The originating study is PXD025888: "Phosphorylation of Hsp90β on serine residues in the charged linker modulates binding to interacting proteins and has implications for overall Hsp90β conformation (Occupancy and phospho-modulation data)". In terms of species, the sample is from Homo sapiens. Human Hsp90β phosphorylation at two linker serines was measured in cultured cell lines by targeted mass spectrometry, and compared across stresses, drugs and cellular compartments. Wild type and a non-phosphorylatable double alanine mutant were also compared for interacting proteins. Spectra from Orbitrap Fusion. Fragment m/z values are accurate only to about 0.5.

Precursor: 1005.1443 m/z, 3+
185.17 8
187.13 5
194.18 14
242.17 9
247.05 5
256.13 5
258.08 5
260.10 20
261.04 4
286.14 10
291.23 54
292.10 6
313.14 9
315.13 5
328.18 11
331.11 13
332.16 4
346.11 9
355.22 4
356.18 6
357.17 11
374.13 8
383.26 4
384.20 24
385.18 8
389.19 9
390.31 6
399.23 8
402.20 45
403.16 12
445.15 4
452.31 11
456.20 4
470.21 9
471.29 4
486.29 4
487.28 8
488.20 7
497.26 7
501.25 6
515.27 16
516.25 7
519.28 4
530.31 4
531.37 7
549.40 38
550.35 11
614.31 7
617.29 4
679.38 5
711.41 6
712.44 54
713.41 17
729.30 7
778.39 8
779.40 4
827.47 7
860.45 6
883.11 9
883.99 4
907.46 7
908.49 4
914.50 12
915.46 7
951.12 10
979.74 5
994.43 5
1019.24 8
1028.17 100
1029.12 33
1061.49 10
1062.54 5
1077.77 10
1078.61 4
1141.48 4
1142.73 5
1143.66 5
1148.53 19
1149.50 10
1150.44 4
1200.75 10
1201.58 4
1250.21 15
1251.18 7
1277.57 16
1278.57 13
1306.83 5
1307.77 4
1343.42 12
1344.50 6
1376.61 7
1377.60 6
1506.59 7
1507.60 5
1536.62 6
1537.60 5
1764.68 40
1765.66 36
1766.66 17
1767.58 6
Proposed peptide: SGDAAIVDMVPGK[Label:13C(6)15N(2)]PMC[Carbamidomethyl]VESFSDYPPLGR[Label:13C(6)15N(4)]
Conf.: high, 99%
Molecular formula: C118[13C]12H203N27[15N]6O42S3 | Theoretical neutral mass: 3012.4150 Da | Share of listed intensity explained: 63% | Precursor neutral mass: 3012.411 Da | Order not shown by the fragments: S1-D3, P14-M15
Assigned peaks: 185.17 y1+; 242.17 y2+; 355.22 y3+; 452.31 y4+; 549.40 y5+; 712.44 y6+; 827.47 y7+; 914.50 y8+; 1061.49 y9+; 1148.53 y10+; 1277.57 y11+; 1376.61 y12+; 1536.62 y13+; 1764.68 y15+; 883.11 y15++; 951.12 y16++; 979.74 y17++; 1028.17 y18++; 1077.77 y19++; 1200.75 y21++; 1250.21 y22++; 1306.83 y23++; 260.10 b3+; 331.11 b4+; 402.20 b5+; 515.27 b6+; 614.31 b7+; 729.30 b8+; 860.45 b9+; 313.14 b4-H2O+; 384.20 b5-H2O+; 497.26 b6-H2O+; 711.41 b8-H2O+; 487.28 a6+; 385.18 b5-H2O+ iso1; 403.16 b5+ iso1; 516.25 b6+ iso1; 550.35 y5+ iso1; 713.41 y6+ iso1; 915.46 y8+ iso1; 1062.54 y9+ iso1; 1149.50 y10+ iso1; 1278.57 y11+ iso1; 1377.60 y12+ iso1; 1537.60 y13+ iso1; 1765.66 y15+ iso1